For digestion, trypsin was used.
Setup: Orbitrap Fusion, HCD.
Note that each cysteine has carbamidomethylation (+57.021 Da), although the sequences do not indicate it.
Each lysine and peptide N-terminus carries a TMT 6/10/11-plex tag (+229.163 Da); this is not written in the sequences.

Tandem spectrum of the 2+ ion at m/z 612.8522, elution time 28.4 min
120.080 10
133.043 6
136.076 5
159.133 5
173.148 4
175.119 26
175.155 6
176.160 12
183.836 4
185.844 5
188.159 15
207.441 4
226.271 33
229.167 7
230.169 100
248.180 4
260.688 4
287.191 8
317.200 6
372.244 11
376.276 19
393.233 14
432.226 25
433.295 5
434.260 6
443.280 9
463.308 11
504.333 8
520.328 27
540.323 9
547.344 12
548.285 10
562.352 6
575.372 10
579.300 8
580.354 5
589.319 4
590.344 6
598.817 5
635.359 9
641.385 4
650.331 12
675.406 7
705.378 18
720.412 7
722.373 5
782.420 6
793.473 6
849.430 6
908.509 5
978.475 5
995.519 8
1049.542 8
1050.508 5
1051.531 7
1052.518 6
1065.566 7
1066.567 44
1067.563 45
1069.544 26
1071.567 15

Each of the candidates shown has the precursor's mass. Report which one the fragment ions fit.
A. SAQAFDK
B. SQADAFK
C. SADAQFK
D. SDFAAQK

It's D: SDFAAQK. Count the b and y ions that match: 4 for A, 4 for B, 4 for C and 10 for D.

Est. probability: 99%
Assignments: 120.080 -> F immonium, 230.169 -> whole tag, 317.200 -> b1+, 376.276 -> y1+, 432.226 -> b2+, 504.333 -> y2+, 575.372 -> y3+, 579.300 -> b3+, 650.331 -> b4+, 793.473 -> y5+, 849.430 -> b6+, 908.509 -> y6+